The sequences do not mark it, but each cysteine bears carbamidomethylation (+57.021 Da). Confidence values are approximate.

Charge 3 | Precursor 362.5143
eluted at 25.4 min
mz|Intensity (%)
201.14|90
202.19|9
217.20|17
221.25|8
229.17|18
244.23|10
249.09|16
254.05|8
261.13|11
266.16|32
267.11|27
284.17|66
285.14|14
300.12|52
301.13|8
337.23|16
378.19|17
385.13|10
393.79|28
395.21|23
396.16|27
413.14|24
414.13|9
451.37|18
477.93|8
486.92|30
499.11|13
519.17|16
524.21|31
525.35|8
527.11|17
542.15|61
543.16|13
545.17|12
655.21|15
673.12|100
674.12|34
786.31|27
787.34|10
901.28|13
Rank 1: LADLMEEHK
Chance of being right: 99%
Modified residues: none
Chemical formula: C46H76N12O16S
Mass error: -1.1 ppm
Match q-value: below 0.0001
Order taken from the database: H8-K9
Labelled peaks:
mz,ion
284.17,y2
542.15,y4
673.12,y5
786.31,y6
393.79,y6^2+
901.28,y7
451.37,y7^2+
486.92,y8^2+
300.12,b3
266.16,y2-H2O
337.23,y5^2+ or b6^2+
395.21,y3-H2O or b4-H2O
413.14,y3 or b4
655.21,b6-H2O or y5-H2O
543.16,y4 M+1
674.12,y5 M+1
787.34,y6 M+1

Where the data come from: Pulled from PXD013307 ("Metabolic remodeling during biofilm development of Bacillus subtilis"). The sample comes from Bacillus subtilis subsp. subtilis NCIB 3610 = ATCC 6051 = DSM 10. The proteins had been digested by trypsin. MS2 fragmentation method: HCD. Fragment m/z values are accurate only to about 0.5.